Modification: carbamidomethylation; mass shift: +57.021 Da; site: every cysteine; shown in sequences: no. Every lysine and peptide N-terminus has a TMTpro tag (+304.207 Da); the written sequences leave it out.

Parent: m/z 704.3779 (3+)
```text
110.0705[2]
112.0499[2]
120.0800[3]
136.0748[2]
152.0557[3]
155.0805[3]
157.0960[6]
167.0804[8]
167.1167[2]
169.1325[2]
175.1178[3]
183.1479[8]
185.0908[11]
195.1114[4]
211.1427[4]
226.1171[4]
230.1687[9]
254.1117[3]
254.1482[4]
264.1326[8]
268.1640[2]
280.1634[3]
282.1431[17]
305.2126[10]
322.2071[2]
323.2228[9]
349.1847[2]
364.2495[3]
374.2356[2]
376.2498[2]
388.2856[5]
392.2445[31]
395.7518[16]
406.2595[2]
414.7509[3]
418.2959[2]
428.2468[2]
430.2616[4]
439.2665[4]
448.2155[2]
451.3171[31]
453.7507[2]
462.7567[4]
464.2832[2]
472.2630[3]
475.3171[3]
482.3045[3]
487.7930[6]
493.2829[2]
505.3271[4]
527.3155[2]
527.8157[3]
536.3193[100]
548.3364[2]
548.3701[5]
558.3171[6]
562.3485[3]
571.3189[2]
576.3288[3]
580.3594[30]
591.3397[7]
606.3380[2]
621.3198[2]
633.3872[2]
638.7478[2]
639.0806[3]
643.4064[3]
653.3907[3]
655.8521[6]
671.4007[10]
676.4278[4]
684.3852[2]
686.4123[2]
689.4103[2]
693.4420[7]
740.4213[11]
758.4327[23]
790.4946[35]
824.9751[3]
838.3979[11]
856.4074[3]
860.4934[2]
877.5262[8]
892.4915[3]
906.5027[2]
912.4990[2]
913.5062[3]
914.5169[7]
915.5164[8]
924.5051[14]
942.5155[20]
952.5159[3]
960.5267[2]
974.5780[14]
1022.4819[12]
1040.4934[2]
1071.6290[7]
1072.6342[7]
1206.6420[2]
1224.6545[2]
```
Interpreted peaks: 451.3171 y1; 580.3594 y2; 693.4420 y3; 790.4946 y4; 395.7518 y4++; 877.5262 y5; 439.2665 y5++; 974.5780 y6; 487.7930 y6++; 1071.6290 y7; 536.3193 y7++; 392.2445 b1; 576.3288 b3; 689.4103 b4; 856.4074 b5; 1040.4934 b7; 562.3485 y2-H2O; 860.4934 y5-NH3; 430.2616 y5-H2O++; 527.3155 y7-H2O++; 571.3189 y8-NH3++; 558.3171 b3-H2O; 671.4007 b4-H2O; 758.4327 b5-H3PO4; 838.3979 b5-H2O; 942.5155 b7-H3PO4; 1022.4819 b7-H2O; 364.2495 a1; 548.3364 a3; 157.0960 int PS-CO; 167.0804 int PS-H2O; 167.1167 int PP-CO; 183.1479 int PI-CO; 185.0908 int PS; 195.1114 int PP; 211.1427 int PI; 264.1326 int PSP-H2O; 282.1431 int PSP; 621.3198 int PPSPIE; 305.2126 intact tag; 527.8157 y7-H2O++ 13C; 1072.6342 y7 13C
Proposed sequence: SPSLS[Phospho]PSPPSPIEK
Confidence in the match: possible, 50%
Also possible: SPSLS[Phospho]PSPPSPLEK - possible, 50%
Neutral mass: 2110.112 Da

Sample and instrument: The sample: fraction: 1. The proteins had been digested by trypsin. Fragmentation technique: HCD.